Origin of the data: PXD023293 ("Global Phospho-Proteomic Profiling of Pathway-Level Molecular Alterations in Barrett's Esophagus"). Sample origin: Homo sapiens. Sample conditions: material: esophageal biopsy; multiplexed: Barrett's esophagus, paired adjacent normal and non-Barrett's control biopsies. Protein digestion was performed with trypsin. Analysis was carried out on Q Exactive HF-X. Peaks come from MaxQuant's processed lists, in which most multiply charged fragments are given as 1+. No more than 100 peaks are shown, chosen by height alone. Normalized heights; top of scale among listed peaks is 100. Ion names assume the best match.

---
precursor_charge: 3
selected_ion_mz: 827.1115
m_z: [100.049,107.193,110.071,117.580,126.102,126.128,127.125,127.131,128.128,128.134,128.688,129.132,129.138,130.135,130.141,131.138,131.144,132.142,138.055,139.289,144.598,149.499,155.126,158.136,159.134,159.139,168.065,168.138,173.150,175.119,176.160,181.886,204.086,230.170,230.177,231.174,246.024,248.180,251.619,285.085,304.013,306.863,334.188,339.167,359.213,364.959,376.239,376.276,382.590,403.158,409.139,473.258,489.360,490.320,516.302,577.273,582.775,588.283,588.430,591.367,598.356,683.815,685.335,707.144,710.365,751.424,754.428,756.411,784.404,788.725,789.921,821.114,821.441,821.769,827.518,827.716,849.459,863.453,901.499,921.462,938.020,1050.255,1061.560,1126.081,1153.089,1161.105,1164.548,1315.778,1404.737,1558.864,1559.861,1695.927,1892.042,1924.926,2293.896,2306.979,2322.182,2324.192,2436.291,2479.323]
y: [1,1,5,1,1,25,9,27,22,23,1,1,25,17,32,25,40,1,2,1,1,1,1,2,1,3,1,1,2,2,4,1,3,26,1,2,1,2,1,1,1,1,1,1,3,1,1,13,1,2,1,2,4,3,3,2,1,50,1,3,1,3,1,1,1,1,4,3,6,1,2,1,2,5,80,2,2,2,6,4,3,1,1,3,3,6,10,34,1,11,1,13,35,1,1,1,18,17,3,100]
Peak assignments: 376.276 -> y(1), 490.320 -> y(2), 591.367 -> y(3), 754.428 -> y(4), 901.499 -> y(5), 1315.778 -> y(7), 751.424 -> y(9)++, 1558.864 -> y(10), 1695.927 -> y(11), 1892.042 -> y(13), 359.213 -> b(1), 473.258 -> b(2), 588.283 -> b(3), 685.335 -> b(4), 784.404 -> b(5), 921.462 -> b(6), 1164.548 -> b(9), 582.775 -> b(9)++, 789.921 -> b(11)++, 863.453 -> b(12)++, 938.020 -> y(13)-NH3++, 756.411 -> a(5), 821.114 -> prec-H2O+++, 2479.323 -> prec, 334.188 -> int PVH, 577.273 -> int PVHGAD, 110.071 -> imm(H), 230.170 -> intact tag, 126.128 -> tag reporter, 127.125 -> tag reporter, 127.131 -> tag reporter, 128.128 -> tag reporter, 128.134 -> tag reporter, 129.132 -> tag reporter, 129.138 -> tag reporter, 130.135 -> tag reporter, 130.141 -> tag reporter, 131.138 -> tag reporter, 131.144 -> tag reporter, 132.142 -> tag reporter M+1, 231.174 -> intact tag M+1, 821.441 -> prec-H2O+++ M+1, 1559.861 -> y(10) M+1
Plausible peptides:
1) [TMT6plex]-ENDPVHGADGK[TMT6plex]FYTNK[TMT6plex] | 99%
Calculated mass: 2478.3112 Da
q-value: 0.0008
Species: Homo sapiens
Observed mass: 2478.313 Da